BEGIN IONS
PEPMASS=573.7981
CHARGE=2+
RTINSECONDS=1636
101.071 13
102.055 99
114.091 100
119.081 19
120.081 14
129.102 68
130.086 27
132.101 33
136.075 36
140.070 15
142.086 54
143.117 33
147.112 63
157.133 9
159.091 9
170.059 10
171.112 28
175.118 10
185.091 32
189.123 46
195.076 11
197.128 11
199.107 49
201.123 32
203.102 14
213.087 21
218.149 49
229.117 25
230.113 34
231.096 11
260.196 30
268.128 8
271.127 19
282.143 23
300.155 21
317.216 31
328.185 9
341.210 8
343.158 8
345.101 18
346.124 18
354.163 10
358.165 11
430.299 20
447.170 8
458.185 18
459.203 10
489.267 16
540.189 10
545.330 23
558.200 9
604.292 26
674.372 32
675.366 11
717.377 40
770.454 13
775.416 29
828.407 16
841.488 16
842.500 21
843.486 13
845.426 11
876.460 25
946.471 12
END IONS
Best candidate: (ac)-VETTEDLVAK
Match confidence: 99%
Mods: acetylation on the N-terminus | Elemental formula: C49H83N11O20 | Precursor mass error: +0.1 ppm | Explained intensity: 46% | Backbone bonds with an ion: 9 of 9 | Taxon: Homo sapiens | Residues the ladder does not order: none
Identified fragments: imm(E) = 102.06, a1+ = 114.09, y1-H2O+ = 129.10, y1-NH3+ = 130.09, b1+ = 142.09, y1+ = 147.11, y2-NH3+ = 201.12, y2+ = 218.15, b2+ = 271.13, y3+ = 317.22, internal-DLV = 328.19, internal-TED = 346.12, b3-H2O+ = 354.16, y4+ = 430.30, internal-TTED = 447.17, internal-TEDL = 459.20, y5+ = 545.33, y6+ = 674.37, y7+ = 775.42, y8+ = 876.46

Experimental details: Sample organism: Homo sapiens. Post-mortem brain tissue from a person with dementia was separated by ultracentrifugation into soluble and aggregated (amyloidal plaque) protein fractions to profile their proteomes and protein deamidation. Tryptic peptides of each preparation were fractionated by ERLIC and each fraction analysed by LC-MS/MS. Sample conditions: run type: fraction series; material: post-mortem brain tissue; clinical group: dementia; fraction: ERLIC fraction 15. The digestion used trypsin. Fragment ions were generated by HCD.